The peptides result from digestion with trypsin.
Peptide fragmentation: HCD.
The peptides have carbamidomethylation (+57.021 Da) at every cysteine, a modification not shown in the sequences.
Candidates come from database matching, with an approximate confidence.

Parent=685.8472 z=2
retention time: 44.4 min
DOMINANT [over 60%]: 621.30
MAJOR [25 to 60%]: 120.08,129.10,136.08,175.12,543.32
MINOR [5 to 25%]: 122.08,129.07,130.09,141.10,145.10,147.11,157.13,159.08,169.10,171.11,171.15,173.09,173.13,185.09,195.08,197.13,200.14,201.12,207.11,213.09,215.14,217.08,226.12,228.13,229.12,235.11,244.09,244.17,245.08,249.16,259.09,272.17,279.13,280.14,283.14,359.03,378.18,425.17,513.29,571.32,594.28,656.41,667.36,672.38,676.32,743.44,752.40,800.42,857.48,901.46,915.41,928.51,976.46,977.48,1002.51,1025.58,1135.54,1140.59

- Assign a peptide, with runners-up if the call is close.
  #1 ETDPANSLPGTIR [99%]

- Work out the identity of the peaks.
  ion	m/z
y1	175.12
y5	543.32
y6	656.41
y7	743.44
y8	857.48
y9	928.51
y10	1025.58
y10 2+	513.29
y11	1140.59
b2-H2O	213.09
b4-H2O	425.17
internal-PAN	283.14

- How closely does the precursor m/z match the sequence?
  The calculated m/z is 685.8492, so the error is -2.9 ppm.